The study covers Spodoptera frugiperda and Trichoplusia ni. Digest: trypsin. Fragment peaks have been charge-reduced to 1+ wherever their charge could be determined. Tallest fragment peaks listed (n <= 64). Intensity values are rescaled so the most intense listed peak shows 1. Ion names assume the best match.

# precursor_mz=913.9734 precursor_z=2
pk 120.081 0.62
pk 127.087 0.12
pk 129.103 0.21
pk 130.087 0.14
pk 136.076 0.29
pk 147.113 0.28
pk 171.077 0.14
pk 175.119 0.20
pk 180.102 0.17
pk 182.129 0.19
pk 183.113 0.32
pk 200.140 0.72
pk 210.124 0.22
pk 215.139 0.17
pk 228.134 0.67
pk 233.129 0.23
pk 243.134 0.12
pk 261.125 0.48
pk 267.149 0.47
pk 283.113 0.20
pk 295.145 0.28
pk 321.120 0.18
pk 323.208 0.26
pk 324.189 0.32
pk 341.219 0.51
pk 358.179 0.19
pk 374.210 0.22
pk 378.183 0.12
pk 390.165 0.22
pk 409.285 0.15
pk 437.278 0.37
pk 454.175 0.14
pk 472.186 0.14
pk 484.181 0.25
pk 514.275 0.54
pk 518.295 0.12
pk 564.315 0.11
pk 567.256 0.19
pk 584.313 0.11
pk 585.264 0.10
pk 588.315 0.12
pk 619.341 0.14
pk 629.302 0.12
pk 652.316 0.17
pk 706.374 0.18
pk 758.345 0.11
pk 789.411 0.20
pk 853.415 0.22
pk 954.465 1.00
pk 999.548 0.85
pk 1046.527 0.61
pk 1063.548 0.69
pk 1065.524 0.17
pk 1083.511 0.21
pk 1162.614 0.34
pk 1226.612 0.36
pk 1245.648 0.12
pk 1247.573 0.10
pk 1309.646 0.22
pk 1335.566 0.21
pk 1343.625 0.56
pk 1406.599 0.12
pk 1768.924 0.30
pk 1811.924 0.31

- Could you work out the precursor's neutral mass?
  Evaluating 2 × (m/z − 1.00728) gives 1825.932 Da.

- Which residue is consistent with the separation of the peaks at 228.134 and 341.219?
  The gap comes to 113.085. The residue that fits is leucine or isoleucine (L/I), residue mass 113.084.

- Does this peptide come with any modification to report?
  Yes, the peptide has oxidation on M5 and oxidation on M9.

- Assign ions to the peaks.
  y1 +K: 147.113
y5: 518.295
y6 +T: 619.341
y7 +S: 706.374
y8 +M[+15.9949]: 853.415
y10 +PI: 1063.548
y11 +Y: 1226.612
b2 +QV: 228.134
b3 +L: 341.219
b11: 1309.646
y1-H2O: 129.103
y1-NH3: 130.087
y8-CH4SO: 789.411
y10-CH4SO: 999.548
y10-NH3: 1046.527
y11-CH4SO: 1162.614
b2-H2O: 210.124
b3-H2O: 323.208
b3-NH3: 324.189
b4-NH3: 437.278
b5-NH3: 584.313
b11-CH4SO: 1245.648
a2: 200.140
int(PIM[+15.9949]): 358.179
int(LLM[+15.9949]): 374.210
immonium Y: 136.076

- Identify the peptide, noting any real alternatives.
  * QVLLM[+15.9949]YPIM[+15.9949]STGNTVK	confident, 99%

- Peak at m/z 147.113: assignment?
  The peak at m/z 147.113 is assigned to y1, which represents the last residue (K), charge 1+.